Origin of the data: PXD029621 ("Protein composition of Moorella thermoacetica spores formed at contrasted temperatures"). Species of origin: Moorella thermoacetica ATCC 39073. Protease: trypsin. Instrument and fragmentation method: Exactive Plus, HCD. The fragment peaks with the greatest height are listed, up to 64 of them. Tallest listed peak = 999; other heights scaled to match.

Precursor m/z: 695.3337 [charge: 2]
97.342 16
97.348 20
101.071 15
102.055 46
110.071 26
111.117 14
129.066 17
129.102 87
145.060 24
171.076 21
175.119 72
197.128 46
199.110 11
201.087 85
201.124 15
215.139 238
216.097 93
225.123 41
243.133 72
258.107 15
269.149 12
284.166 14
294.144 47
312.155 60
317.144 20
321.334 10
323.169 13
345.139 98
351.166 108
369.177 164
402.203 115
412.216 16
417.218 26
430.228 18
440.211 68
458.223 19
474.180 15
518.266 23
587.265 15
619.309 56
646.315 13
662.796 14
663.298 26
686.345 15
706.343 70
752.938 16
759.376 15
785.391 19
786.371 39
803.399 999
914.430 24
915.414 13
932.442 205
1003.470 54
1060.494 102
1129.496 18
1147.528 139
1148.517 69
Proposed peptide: ELSGAEPSTTNQR
Reliability: 99%
Modifications: none | Molecular formula: C55H92N18O24 | Theoretical neutral mass: 1388.6532 Da | Mass error: -0.2 ppm | Cleavages seen: 10 of 12 | Order not shown by the fragments: E1-L2, N11-Q12
Fragment annotation: 101.071 [Imm-Q], 102.055 [a(1)], 129.066 [internal-GA], 145.060 [internal-SG], 175.119 [y(1)], 201.087 [internal-AE], 201.124 [internal-LS], 215.139 [a(2)], 216.097 [internal-TN], 225.123 [b(2)-H2O], 243.133 [b(2)], 258.107 [internal-GAE], 312.155 [b(3)-H2O], 317.144 [internal-TTN], 345.139 [internal-SGAE], 369.177 [b(4)-H2O], 402.203 [y(7)²⁺], 417.218 [y(3)], 430.228 [a(5)], 440.211 [b(5)-H2O], 458.223 [b(5)], 518.266 [y(4)], 587.265 [b(6)], 619.309 [y(5)], 706.343 [y(6)], 785.391 [y(7)-H2O], 786.371 [y(7)-NH3], 803.399 [y(7)], 914.430 [y(8)-H2O], 915.414 [y(8)-NH3], 932.442 [y(8)], 1003.470 [y(9)], 1060.494 [y(10)], 1147.528 [y(11)]